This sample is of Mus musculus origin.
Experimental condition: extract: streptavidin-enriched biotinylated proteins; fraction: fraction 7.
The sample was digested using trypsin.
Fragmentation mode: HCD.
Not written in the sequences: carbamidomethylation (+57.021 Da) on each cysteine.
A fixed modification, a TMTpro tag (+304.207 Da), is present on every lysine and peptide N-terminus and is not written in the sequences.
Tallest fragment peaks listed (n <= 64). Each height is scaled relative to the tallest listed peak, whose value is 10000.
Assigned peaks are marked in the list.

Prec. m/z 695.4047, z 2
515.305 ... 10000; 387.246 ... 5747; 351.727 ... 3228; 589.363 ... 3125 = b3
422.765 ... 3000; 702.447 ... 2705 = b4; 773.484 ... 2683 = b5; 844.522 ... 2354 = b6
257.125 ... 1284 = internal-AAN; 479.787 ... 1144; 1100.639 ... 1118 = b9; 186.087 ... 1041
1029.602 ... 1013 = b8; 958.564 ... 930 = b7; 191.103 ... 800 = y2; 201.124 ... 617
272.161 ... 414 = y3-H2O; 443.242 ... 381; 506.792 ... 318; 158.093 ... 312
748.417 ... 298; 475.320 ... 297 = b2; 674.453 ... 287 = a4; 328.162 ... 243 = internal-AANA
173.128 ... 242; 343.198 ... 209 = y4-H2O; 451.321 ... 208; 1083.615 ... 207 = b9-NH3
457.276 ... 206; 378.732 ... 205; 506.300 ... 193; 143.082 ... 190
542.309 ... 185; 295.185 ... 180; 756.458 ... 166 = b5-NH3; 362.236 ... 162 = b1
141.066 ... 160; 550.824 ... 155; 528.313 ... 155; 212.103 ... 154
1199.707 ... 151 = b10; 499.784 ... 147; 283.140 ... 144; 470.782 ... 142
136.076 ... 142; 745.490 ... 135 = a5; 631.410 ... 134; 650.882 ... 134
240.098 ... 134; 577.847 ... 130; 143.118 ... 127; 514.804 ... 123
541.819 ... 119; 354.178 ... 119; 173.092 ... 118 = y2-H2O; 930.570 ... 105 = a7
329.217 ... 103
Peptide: GLNLAANAAVTA (0.99)
Modified residues: only the fixed ones
Formula: C54[13C]7H105N15[15N]2O19
Mass error: +0.0 ppm
Matched intensity: 38%
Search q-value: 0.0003
Protein: Receptor expression-enhancing protein 2 (Reep2, Q8VCD6)
Measured neutral mass: 1388.795 Da